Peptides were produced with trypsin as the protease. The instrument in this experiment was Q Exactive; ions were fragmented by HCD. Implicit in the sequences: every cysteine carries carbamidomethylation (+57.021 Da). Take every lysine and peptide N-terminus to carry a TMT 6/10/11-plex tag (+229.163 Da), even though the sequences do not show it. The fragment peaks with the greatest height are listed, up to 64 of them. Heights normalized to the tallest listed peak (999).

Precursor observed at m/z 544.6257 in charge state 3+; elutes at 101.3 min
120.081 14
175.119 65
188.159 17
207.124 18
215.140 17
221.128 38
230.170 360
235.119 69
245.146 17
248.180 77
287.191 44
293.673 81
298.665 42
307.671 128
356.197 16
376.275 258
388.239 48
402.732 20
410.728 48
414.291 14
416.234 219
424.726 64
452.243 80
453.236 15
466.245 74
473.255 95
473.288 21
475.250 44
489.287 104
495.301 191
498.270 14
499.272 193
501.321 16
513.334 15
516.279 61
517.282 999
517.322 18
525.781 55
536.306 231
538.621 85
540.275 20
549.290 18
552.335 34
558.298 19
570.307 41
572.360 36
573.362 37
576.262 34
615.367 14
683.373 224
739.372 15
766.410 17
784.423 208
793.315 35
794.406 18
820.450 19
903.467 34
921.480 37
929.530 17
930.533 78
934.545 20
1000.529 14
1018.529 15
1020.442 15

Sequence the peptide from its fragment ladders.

Given a precursor m/z of 544.6257 and a charge of 3+, the neutral mass equals 1630.855 Da.

y series read C-terminus first; origin at water plus a proton (19.018):
y1 376.275: +357.257 = K(+229.16)
y2 536.306: +160.031 = C(+57.02)
y3 683.373: +147.067 = F
y4 784.423: +101.050 = T
y5 921.480: +137.057 = H
y6 1018.529: +97.049 = P
The gap from the last y ion to the whole peptide (MH+) is 613.33, which corresponds to an unresolved gap

Here is the b series, read from the N-terminus and starting from a proton (1.007):
b1 287.191: +286.184 = G with the terminal +229.16
b2 416.234: +129.043 = E
b3 517.282: +101.048 = T

The complement of y 1018.529 lies 97.06 from b 517.282: P

The match is the peptide GETPPHTFCK. Its calculated mass is 1630.854 Da.

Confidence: very strong, 99%
Peaks accounted for: b3 517.282 | whole tag 230.170 | y1 376.275 | y2 536.306 | y3 683.373 | b2 416.234 | y4 784.423 | b3-H2O 499.272 | a3 489.287 | p-H2O+++ 538.621 | y5-H2O++ 452.243 | b7-H2O++ 466.245 | internal PH 235.119 | b6++ 424.726 | a2 388.239 | b1 287.191 | b7++ 475.250 | y5 921.480 | y5-H2O 903.467 | y7++ 558.298 | internal PH-CO 207.124 | y7-H2O++ 549.290 | y4-H2O 766.410 | y6 1018.529 | F immonium 120.081 | y6-H2O 1000.529